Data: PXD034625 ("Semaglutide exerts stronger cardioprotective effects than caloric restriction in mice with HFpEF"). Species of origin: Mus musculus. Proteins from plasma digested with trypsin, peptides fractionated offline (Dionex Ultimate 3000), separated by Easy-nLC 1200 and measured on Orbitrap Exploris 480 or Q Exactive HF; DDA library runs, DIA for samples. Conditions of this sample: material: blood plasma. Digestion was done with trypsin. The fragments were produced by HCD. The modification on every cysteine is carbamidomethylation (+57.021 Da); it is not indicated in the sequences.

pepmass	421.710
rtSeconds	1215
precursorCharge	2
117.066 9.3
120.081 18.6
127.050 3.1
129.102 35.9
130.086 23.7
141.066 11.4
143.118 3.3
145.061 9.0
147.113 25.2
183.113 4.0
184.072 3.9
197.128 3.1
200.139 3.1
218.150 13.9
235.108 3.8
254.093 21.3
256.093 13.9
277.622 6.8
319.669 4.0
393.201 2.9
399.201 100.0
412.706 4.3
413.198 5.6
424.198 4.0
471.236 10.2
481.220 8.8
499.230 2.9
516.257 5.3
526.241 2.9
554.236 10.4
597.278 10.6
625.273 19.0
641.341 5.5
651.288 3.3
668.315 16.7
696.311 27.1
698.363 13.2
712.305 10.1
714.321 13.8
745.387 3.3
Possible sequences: no reliable match
Neutral mass: 841.405 Da